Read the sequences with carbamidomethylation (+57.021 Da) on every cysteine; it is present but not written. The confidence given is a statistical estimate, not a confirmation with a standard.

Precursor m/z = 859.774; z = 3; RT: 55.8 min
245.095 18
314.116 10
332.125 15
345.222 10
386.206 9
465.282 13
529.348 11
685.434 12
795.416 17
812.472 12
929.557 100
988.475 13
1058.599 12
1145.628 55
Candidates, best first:
1. LSNAAGDYPVPM[+15.9949]SLSEPFGVLAGLR [0.90]
Modifications: oxidation on M12 | Monoisotopic mass: 2576.2945 Da | Share of listed intensity explained: 96% | Protein's organism: Amycolatopsis mediterranei | Residues the ladder does not order: L1-A4, A5-V10, P11-L14, P17-F18, G19-V20, L21-A22, G23-R25
Fragment annotation: {"y9": 929.557, "y11": 1145.628, "int. PM[+15.9949]": 245.095, "y15 2+": 795.416, "int. PM[+15.9949]S": 332.125, "b10": 988.475, "y9 2+": 465.282, "y7": 685.434, "y10": 1058.599, "y5": 529.348, "int. PM[+15.9949]S-H2O": 314.116, "y3": 345.222, "b4": 386.206}

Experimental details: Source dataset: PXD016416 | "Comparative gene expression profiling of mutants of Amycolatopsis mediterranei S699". The sample analysed here came from Amycolatopsis mediterranei S699. The sample: material: cells. Digest: trypsin. Measurements were performed with Q Exactive as the instrument.